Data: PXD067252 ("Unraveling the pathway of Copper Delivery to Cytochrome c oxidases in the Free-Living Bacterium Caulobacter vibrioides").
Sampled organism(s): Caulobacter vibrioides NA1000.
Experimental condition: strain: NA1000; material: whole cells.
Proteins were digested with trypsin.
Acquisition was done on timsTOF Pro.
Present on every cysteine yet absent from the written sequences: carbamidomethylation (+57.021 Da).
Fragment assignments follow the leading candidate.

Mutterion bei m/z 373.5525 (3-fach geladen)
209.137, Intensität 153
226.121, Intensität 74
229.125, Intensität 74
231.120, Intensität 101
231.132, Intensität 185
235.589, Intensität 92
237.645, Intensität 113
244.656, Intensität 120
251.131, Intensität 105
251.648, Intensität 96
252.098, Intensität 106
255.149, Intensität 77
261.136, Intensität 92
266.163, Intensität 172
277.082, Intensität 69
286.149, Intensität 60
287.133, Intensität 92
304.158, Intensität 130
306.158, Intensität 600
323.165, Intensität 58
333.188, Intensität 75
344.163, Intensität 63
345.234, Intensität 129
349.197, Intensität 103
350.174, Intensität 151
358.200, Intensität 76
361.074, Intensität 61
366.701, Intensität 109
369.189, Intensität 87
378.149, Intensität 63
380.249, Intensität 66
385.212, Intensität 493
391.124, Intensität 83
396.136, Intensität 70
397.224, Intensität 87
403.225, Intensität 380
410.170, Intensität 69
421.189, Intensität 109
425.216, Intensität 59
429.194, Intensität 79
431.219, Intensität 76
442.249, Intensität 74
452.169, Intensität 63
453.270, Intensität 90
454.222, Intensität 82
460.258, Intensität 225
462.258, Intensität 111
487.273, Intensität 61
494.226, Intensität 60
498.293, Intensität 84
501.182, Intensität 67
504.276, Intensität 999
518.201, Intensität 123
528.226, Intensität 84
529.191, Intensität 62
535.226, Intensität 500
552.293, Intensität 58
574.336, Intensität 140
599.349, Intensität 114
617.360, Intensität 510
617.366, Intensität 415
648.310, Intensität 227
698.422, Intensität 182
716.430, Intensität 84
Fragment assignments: b4^2 at 251.648, b2 at 266.163, y2-H2O at 286.149, y2-NH3 at 287.133, y2 at 304.158, b3-H2O at 385.212, b3 at 403.225, y4 at 504.276, y5-H2O at 599.349, y5 at 617.360, b6-H2O at 698.422, b6 at 716.430
Suggested sequence: HKHVLTVER [almost certain]
Mods: none; Theoretical neutral mass: 1117.6356 Da; Cleavages seen: 6 of 8; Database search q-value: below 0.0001; Source protein: Tryptophan 2,3-dioxygenase (kynA, Q9A4E8); Residues: 219-227